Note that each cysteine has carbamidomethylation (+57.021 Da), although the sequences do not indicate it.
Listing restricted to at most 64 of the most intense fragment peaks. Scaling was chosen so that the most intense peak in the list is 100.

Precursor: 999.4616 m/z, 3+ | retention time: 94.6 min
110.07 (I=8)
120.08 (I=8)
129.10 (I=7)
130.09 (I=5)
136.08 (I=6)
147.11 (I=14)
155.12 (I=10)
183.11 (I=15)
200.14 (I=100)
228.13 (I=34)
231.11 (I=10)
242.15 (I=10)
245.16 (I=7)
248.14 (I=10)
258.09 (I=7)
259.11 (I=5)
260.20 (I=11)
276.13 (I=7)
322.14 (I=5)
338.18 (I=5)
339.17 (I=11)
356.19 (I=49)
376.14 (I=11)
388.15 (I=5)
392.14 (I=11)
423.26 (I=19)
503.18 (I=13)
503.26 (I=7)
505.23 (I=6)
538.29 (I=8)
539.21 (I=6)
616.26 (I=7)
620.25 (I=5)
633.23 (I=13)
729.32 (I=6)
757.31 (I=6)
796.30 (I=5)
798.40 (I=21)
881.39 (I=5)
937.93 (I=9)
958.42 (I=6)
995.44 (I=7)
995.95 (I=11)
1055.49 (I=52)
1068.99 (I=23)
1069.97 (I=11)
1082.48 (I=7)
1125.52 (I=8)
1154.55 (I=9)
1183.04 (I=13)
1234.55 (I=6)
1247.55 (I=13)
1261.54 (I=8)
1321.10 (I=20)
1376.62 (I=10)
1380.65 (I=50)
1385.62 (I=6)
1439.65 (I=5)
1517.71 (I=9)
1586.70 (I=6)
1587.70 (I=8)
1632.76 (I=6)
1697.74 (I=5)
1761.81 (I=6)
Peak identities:
* 147.11 = y1
* 260.20 = y2
* 423.26 = y3
* 538.29 = y4
* 798.40 = y6
* 958.42 = y7
* 1055.49 = y8
* 1154.55 = y9
* 1380.65 = y11
* 1517.71 = y12
* 1632.76 = y13
* 1761.81 = y14
* 881.39 = y14 2+
* 937.93 = y15 2+
* 995.44 = y16 2+
* 1068.99 = y17 2+
* 1125.52 = y18 2+
* 1183.04 = y19 2+
* 1247.55 = y20 2+
* 1321.10 = y21 2+
* 228.13 = b2
* 356.19 = b3
* 503.26 = b4
* 129.10 = y1-H2O
* 130.09 = y1-NH3
* 1376.62 = y22-NH3 2+
* 338.18 = b3-H2O
* 339.17 = b3-NH3
* 729.32 = b6-H2O
* 200.14 = a2
* 242.15 = int. LQ
* 248.14 = int. QF-CO
* 258.09 = int. PC
* 276.13 = int. QF
* 392.14 = int. FED
* 505.23 = int. FEDI
* 539.21 = int. PYDY
* 633.23 = int. PCPYD
* 796.30 = int. PCPYDY
* 110.07 = imm(H)
* 120.08 = imm(F)
* 136.08 = imm(Y)
* 995.95 = y16 2+ iso1
Possible peptides:
1. NLQFEDIFDIEDHPEVPCPYDYIK, confident
Formula: C137H194N30O44S; Error: +1.5 ppm; Share of listed intensity explained: 80%; Cleavages seen: 20 of 23; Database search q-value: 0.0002; Species: Homo sapiens; Measured neutral mass: 2995.363 Da

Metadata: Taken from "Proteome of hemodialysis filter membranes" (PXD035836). Material from Homo sapiens was analysed. The sample: material: hemodialysis membrane eluate; clinical group: end stage renal disease; treatment: hemodialysis; extract: chaotropic buffer elution; time: day 9; method: Orbitrap Exploris 480 with FAIMS. Digested with trypsin. The peptide ions were fragmented by HCD.